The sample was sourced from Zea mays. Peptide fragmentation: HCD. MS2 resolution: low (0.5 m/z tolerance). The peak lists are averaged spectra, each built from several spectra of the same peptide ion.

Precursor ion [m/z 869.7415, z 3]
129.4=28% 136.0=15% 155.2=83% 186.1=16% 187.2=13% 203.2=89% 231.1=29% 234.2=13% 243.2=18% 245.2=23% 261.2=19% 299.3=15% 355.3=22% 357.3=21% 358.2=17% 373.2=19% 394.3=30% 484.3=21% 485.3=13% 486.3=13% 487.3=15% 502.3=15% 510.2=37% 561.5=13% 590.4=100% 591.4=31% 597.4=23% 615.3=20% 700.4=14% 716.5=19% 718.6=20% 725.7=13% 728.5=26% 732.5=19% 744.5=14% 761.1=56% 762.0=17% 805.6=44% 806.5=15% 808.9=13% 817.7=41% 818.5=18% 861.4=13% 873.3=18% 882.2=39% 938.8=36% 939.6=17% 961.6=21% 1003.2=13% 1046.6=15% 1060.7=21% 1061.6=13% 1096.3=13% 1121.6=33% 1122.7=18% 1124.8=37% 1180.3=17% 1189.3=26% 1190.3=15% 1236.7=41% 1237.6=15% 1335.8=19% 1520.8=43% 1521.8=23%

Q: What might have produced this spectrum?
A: VMEGADEIEIGQVDC[+57.0215]GVSKPVC[+57.0215]SK (prob. 99%)

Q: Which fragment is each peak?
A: a2 203.2, b2 231.1, y2 234.2, y3 394.3, y10²⁺ 561.5, y5 590.4, y5 M+1 591.4, y6-H2O 700.4, y6 718.6, y13²⁺ 732.5, y14²⁺ 761.1, y7 805.6, y7 M+1 806.5, y15²⁺ 817.7, y16²⁺ 882.2, y17²⁺ 938.8, y9 961.6, y18²⁺ 1003.2, y19²⁺ 1060.7, y20²⁺ 1096.3, y10 1121.6, y10 M+1 1122.7, y21²⁺ 1124.8, y22-H2O²⁺ 1180.3, y22²⁺ 1189.3, y11 1236.7, y11 M+1 1237.6, y12 1335.8, y14 1520.8, y14 M+1 1521.8

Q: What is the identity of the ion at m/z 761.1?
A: m/z: 761.1 | Ion: y14²⁺ | Description: the last 14 residues (GQVDCGVSKPVCSK), charge 2+

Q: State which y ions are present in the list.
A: y2, y3, y5, y6, y7, y9, y10, y11, y12, y13, y14, y15, y16, y17, y18, y19, y20, y21 and y22.

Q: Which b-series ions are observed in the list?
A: b2.

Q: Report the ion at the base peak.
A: m/z 590.4 corresponds to y5, i.e. the last 5 residues (PVCSK), charge 1+.